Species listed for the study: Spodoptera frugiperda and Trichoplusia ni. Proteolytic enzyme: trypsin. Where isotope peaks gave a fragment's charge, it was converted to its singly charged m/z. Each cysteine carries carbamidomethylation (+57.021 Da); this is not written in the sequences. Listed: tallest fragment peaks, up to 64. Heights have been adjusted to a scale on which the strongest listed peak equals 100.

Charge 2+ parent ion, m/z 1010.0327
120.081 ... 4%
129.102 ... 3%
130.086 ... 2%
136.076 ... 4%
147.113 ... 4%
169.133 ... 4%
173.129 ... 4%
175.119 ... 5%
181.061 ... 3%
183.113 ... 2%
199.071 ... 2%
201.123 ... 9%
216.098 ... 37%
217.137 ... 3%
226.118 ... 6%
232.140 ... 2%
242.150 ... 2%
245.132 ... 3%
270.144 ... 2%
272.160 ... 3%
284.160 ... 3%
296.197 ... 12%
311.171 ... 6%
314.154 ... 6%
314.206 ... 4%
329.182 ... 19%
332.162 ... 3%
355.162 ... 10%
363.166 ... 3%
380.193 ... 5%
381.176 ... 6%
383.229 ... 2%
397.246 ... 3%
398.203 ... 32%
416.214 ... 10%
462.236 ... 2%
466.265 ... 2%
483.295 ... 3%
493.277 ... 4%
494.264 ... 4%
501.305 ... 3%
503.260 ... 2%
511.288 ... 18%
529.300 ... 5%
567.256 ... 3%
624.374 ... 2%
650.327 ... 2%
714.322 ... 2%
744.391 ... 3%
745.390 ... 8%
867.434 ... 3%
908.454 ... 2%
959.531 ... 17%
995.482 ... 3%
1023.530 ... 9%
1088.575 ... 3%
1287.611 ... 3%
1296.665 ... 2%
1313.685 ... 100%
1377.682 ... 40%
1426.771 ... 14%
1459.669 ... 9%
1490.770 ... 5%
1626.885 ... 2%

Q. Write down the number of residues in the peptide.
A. Peptide length = 18 residues.

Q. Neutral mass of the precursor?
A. 2018.051 Da. Working: subtract the proton mass 1.00728 from the m/z, then multiply by 2.

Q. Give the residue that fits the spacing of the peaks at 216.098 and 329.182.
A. The spacing comes out at 113.084. That corresponds to leucine or isoleucine (L/I), residue mass 113.084.

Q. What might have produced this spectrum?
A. {"SQLSIIPQEPVLFSGTM(+15.99)R": "99%"}

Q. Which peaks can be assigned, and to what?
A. 120.081 F immonium, 173.129 internal-LS-CO, 175.119 y(1), 183.113 internal-LS-H2O, 199.071 b(2)-NH3, 201.123 internal-LS, 216.098 b(2), 226.118 internal-PQ, 242.150 internal-QL, 296.197 internal-LSI-H2O, 311.171 b(3)-H2O, 314.206 internal-LSI, 329.182 b(3), 355.162 internal-PQE, 398.203 b(4)-H2O, 416.214 b(4), 501.305 a(5), 503.260 y(9)-H2O 2+, 511.288 b(5)-H2O, 529.300 b(5), 567.256 y(5), 624.374 b(6)-H2O, 650.327 y(6)-CH4SO, 714.322 y(6), 959.531 y(9)-CH4SO, 1023.530 y(9), 1088.575 y(10)-CH4SO, 1313.685 y(12)-CH4SO, 1377.682 y(12), 1426.771 y(13)-CH4SO, 1490.770 y(13), 1626.885 y(15)-CH4SO

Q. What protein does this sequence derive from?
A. Probable multidrug resistance-associated protein lethal(2)03659 isoform X1 (LOC118263137, A0A9R0EFW1, Spodoptera frugiperda), residues 1247 to 1264 (not unique: other genes encoding it, 1).